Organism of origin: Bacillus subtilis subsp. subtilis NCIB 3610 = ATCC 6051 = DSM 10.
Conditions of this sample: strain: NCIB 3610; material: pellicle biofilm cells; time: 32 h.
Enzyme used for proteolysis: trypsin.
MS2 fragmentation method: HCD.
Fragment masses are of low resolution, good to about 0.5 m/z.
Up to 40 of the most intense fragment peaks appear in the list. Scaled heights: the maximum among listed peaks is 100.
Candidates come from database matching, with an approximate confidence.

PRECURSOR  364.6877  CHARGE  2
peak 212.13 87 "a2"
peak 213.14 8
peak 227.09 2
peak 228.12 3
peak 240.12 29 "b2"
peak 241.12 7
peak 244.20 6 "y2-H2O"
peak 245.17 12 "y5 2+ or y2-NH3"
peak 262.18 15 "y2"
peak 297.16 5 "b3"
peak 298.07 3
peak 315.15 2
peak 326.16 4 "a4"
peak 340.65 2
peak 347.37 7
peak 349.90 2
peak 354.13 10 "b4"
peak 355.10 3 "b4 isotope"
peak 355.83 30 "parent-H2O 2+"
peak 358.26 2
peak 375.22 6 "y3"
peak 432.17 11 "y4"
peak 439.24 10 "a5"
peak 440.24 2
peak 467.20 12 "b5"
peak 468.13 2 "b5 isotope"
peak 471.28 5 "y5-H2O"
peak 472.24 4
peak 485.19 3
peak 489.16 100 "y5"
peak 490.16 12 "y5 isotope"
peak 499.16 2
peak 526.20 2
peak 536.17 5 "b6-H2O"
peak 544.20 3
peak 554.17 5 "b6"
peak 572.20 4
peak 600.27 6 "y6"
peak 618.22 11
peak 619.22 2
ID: QE(-18.01)GGLSR 70%; QEGGLS(-18.01)R 15%
Source protein: Zinc chaperone YciC (yciC, P94400) | Position in protein: 52-58 | Species: Bacillus subtilis